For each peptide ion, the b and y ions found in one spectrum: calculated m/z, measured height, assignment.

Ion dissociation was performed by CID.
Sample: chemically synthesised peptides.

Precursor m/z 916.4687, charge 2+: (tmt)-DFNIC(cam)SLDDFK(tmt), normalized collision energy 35
345.20 <14> [b1] 376.28 <12> [y1] 492.27 <8> [b2] 523.34 <100> [y2] 606.31 <35> [b3] 638.37 <49> [y3] 719.39 <26> [b4] 753.40 <14> [y4]
866.48 <8> [y5] 879.42 <14> [b5] 953.51 <18> [y6] 966.46 <10> [b6] 1079.54 <8> [b7] 1113.54 <28> [y7] 1194.57 <51> [b8] 1226.63 <12> [y8]
1309.59 <77> [b9] 1340.67 <10> [y9] 1456.66 <6> [b10] 1487.74 <11> [y10]

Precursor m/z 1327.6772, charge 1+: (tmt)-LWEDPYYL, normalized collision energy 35
529.33 <6> [b2] 658.38 <10> [b3] 773.40 <100> [b4] 870.46 <3> [b5] 985.43 <1> [y7] 1033.52 <11> [b6] 1196.58 <30> [b7]

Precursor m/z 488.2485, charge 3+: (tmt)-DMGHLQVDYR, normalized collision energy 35
335.66 <16> [b4++] 338.18 <59> [y2] 345.20 <4> [b1] 392.20 <7> [b5++] 397.21 <3> [y6++] 453.21 <3> [y3] 456.23 <19> [b6++] 465.74 <2> [y7++]
476.24 <1> [b2] 505.77 <5> [b7++] 533.26 <4> [b3] 552.28 <6> [y4] 559.77 <3> [y9++] 563.28 <100> [b8++] 670.32 <10> [b4] 680.34 <10> [y5]
783.40 <3> [b5] 793.42 <4> [y6]

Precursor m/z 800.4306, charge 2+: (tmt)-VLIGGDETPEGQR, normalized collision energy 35
303.18 <1> [y2] 329.24 <50> [b1] 360.20 <36> [y3] 442.32 <71> [b2] 489.24 <2> [y4] 555.41 <54> [b3] 586.29 <29> [y5] 612.43 <18> [b4]
669.45 <14> [b5] 687.34 <55> [y6] 784.48 <100> [b6] 816.38 <78> [y7] 913.52 <49> [b7] 931.41 <8> [y8] 988.43 <17> [y9] 1014.57 <51> [b8]
1045.45 <97> [y10] 1158.54 <47> [y11] 1240.66 <40> [b10] 1271.62 <63> [y12] 1297.68 <3> [b11] 1425.74 <11> [b12]

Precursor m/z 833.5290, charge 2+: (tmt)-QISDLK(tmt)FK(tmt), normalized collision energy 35
358.23 <25> [b1] 376.28 <20> [y1] 471.31 <16> [b2] 497.35 <58> [y4++] 523.34 <21> [y2] 554.86 <4> [y5++] 558.34 <13> [b3] 572.36 <26> [b6++]
598.38 <6> [y6++] 645.89 <12> [b7++] 654.92 <27> [y7++] 673.37 <100> [b4] 786.46 <11> [b5] 880.60 <20> [y3] 993.69 <92> [y4] 1108.71 <15> [y5]
1143.71 <18> [b6] 1195.75 <39> [y6] 1290.78 <12> [b7] 1308.83 <31> [y7]

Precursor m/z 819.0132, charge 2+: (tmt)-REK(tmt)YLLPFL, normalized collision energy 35
279.17 <3> [y2] 376.22 <14> [y3] 386.27 <4> [b1] 489.31 <3> [y4] 515.31 <3> [b2] 518.32 <8> [b4++] 561.86 <2> [y7++] 574.86 <56> [b5++]
626.38 <2> [y8++] 631.41 <100> [b6++] 679.93 <29> [b7++] 753.47 <44> [b8++] 872.57 <2> [b3] 1035.64 <2> [b4] 1122.71 <4> [y7] 1148.72 <11> [b5]
1251.76 <2> [y8] 1261.80 <51> [b6]

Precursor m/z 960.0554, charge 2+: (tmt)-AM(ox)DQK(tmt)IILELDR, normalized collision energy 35
290.15 <2> [y2] 403.23 <18> [y3] 532.27 <6> [y4] 563.27 <39> [b3] 614.89 <2> [y8++] 637.88 <3> [b7++] 645.36 <9> [y5] 678.92 <100> [y9++]
691.33 <2> [b4] 694.42 <4> [b8++] 736.44 <2> [y10++] 758.44 <15> [y6] 758.94 <9> [b9++] 809.96 <6> [y11++] 815.49 <9> [b10++] 871.52 <7> [y7]
873.00 <48> [b11++] 1048.59 <3> [b5] 1161.67 <6> [b6] 1228.78 <5> [y8] 1274.75 <5> [b7] 1356.84 <83> [y9] 1387.84 <6> [b8] 1471.87 <3> [y10]
1516.88 <18> [b9] 1618.90 <3> [y11] 1629.96 <1> [b10] 1744.99 <84> [b11]

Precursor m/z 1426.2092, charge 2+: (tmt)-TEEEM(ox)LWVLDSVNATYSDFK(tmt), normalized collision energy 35
460.26 <4> [b2] 523.34 <46> [y2] 589.30 <7> [b3] 638.37 <4> [y3] 718.35 <19> [b4] 725.40 <13> [y4] 865.38 <10> [b5] 888.47 <19> [y5]
978.47 <26> [b6] 989.51 <18> [y6] 994.02 <2> [y15++] 1060.55 <14> [y7] 1164.54 <34> [b7] 1174.59 <44> [y8] 1261.10 <3> [y19++] 1263.61 <39> [b8]
1273.66 <23> [y9] 1360.69 <100> [y10] 1376.70 <32> [b9] 1475.72 <35> [y11] 1491.72 <45> [b10] 1578.76 <5> [b11] 1588.81 <67> [y12] 1677.82 <2> [b12]
1687.87 <41> [y13] 1791.87 <4> [b13] 1862.90 <6> [b14] 1873.95 <24> [y14] 1963.95 <5> [b15] 1987.04 <12> [y15]

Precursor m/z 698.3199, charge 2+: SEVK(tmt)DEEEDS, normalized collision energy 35
217.08 <2> [b2] 316.15 <2> [b3] 350.12 <4> [y3] 459.24 <2> [b6++] 479.16 <4> [y4] 523.76 <10> [b7++] 588.29 <33> [b8++] 590.28 <9> [y8++]
608.20 <3> [y5] 645.80 <100> [b9++] 654.80 <2> [y9++] 673.41 <20> [b4] 723.23 <5> [y6] 788.44 <5> [b5] 917.48 <13> [b6] 1046.52 <18> [b7]
1080.49 <5> [y7] 1175.56 <4> [b8] 1179.56 <2> [y8]

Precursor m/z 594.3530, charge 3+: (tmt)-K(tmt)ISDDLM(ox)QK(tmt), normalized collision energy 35
376.28 <25> [y1] 451.79 <75> [b4++] 504.33 <25> [y2] 509.30 <100> [b5++] 565.84 <50> [b6++] 587.43 <12> [b1] 639.36 <12> [b7++] 700.51 <25> [b2]
703.39 <12> [b8++] 764.45 <25> [y4] 879.48 <12> [y5]

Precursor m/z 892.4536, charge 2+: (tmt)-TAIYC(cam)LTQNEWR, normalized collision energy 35
331.22 <5> [b1] 361.20 <9> [y2] 402.26 <10> [b2] 417.20 <1> [y6++] 473.74 <1> [y7++] 515.34 <13> [b3] 833.39 <100> [y6] 838.43 <9> [b5]
946.47 <5> [y7] 951.52 <6> [b6] 1052.56 <5> [b7] 1106.50 <11> [y8] 1180.62 <4> [b8] 1269.57 <22> [y9] 1294.67 <3> [b9] 1382.65 <7> [y10]
1423.71 <12> [b10] 1453.69 <9> [y11] 1609.79 <3> [b11]

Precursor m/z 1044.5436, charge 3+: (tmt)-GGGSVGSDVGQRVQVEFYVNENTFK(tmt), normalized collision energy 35
312.70 <1> [y3++] 344.21 <1> [b2] 376.28 <13> [y1] 488.27 <6> [b4] 523.34 <6> [y2] 587.34 <4> [b5] 622.33 <1> [y8++] 624.39 <4> [y3]
643.84 <6> [b12++] 644.36 <5> [b6] 731.39 <4> [b7] 738.43 <9> [y4] 757.40 <9> [b14++] 760.39 <3> [y10++] 806.93 <8> [b15++] 846.42 <53> [b8]
867.48 <6> [y5] 871.46 <19> [b16++] 873.95 <5> [y12++] 923.48 <3> [y13++] 945.48 <28> [b9] 981.52 <22> [y6] 1001.53 <18> [y14++] 1002.51 <42> [b10]
1026.52 <55> [b18++] 1065.56 <4> [y15++] 1076.06 <15> [b19++] 1080.59 <10> [y7] 1094.07 <8> [y16++] 1130.56 <4> [b11] 1133.08 <9> [b20++] 1143.61 <100> [y17++]
1197.60 <13> [b21++] 1201.12 <8> [y18++] 1243.65 <6> [y8] 1244.64 <5> [y19++] 1254.62 <8> [b22++] 1273.15 <8> [y20++] 1286.67 <3> [b12] 1305.14 <4> [b23++]
1322.68 <6> [y21++] 1366.20 <6> [y22++] 1378.68 <13> [b24++] 1385.73 <4> [b13] 1390.72 <10> [y9] 1394.71 <5> [y23++] 1423.22 <4> [y24++] 1519.76 <4> [y10]
1612.86 <1> [b15] 1618.83 <3> [y11] 1741.90 <1> [b16] 1746.89 <1> [y12] 1845.96 <3> [y13]

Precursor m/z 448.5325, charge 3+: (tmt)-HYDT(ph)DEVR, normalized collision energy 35
137.60 <1> [y2++] 175.12 <26> [y1] 184.12 <4> [b1++] 202.12 <2> [y3++] 259.63 <3> [y4++] 265.65 <7> [b2++] 274.19 <71> [y2] 323.16 <100> [b3++]
350.14 <6> [y5++] 367.23 <66> [b1] 403.23 <35> [y3] 407.65 <13> [y6++] 413.67 <22> [b4++] 471.18 <42> [b5++] 489.18 <21> [y7++] 518.26 <35> [y4]
530.29 <12> [b2] 535.71 <59> [b6++] 585.24 <15> [b7++] 645.32 <11> [b3] 699.27 <9> [y5] 814.30 <5> [y6]